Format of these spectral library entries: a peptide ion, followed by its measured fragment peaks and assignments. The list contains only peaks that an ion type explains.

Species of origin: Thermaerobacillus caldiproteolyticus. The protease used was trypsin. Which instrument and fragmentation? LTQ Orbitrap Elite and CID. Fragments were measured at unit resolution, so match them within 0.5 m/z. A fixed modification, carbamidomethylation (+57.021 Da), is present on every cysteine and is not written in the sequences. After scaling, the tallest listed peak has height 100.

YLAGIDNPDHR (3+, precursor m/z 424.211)
249.13 21 a2
277.14 17 b2
319.65 2 y5 2+
348.19 3 b3
462.50 10 y8 2+
497.93 100 y9 2+
554.45 7 y10 2+
621.37 12 y5-NH3
Probability: 99%

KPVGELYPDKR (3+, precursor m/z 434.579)
136.06 8 Imm-Y
175.05 39 y1
303.12 14 y2
400.21 37 y3-H2O
418.15 39 y3
419.23 7 y3 isotope
515.24 39 y4
516.24 13 y4 isotope
538.93 100 y9 2+
587.50 85 y10 2+
624.34 12 b6
787.54 9 b7
Probability: 99%

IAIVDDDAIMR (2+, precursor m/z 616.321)
185.03 13 b2
298.17 23 b3
306.16 8 y2
369.28 12 a4
397.22 14 b4
419.23 5 y3
484.28 9 a5
512.24 9 b5
524.28 46 y9 2+
605.28 10 y5
607.15 17 precursor-H2O 2+
720.36 22 y6
721.48 5 y6 isotope
813.42 4 b8
835.35 100 y7
836.40 37 y7 isotope
926.57 5 b9
934.57 92 y8
935.60 32 y8 isotope
1047.55 33 y9
1048.69 13 y9 isotope
1057.58 4 b10
1118.53 7 y10
Probability: 99%

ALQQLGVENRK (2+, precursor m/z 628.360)
313.11 7 b3
400.16 6 y3-NH3
417.23 25 y3
418.18 5 y3 isotope
424.23 9 b4-NH3
441.22 9 b4
526.35 6 a5
527.24 12 y9-H2O 2+
536.32 16 b5-H2O or y9 2+
546.30 23 y4
547.29 5 y4 isotope
554.38 18 b5
592.80 12 y10 2+
611.31 31 b6
619.39 91 precursor-H2O 2+
645.37 12 y5
646.52 4 y5 isotope
684.43 7 y6-H2O
685.42 9 y6-NH3
702.38 100 y6
703.40 26 y6 isotope
798.43 7 y7-NH3
815.49 44 y7
816.55 16 y7 isotope
839.59 7 b8
926.50 7 y8-NH3
943.58 26 y8
944.55 13 y8 isotope
1071.59 11 y9
1109.66 4 b10
Probability: 99%

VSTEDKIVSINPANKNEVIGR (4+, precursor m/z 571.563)
345.17 59 y3
387.20 11 b7 2+
444.31 40 y4
594.11 31 b11 2+
606.73 60 y11 2+
614.11 47 b17 3+
647.35 32 b18 3+
662.96 10 y12 2+
700.11 100 y19 3+
706.63 52 y13 2+
728.88 33 y20 3+
755.78 24 y14 2+
773.34 17 b7
872.56 12 b8
920.53 27 b17 2+
959.43 10 b9
Probability: 99%

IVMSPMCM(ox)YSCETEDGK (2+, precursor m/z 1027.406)
549.22 9 y5
678.39 4 y6
698.38 4 y11 2+
812.39 100 y13 2+
838.26 13 y7
839.44 5 y7 isotope
855.83 55 y14 2+
912.44 19 y15-H2O 2+
921.42 31 y15 2+
925.50 28 y8
926.32 7 y8 isotope
966.45 3 b8
1088.43 14 y9
1089.53 5 y9 isotope
1129.52 3 b9
1216.50 3 b10
1235.33 9 y10
1395.52 12 y11
1396.57 5 y11 isotope
1505.56 5 b12
1526.50 3 y12
1606.68 4 b13
1607.62 4 b13 isotope
1623.55 43 y13
1624.48 26 y13 isotope
1710.53 14 y14
1841.73 3 y15
1850.70 3 b15
Probability: 98%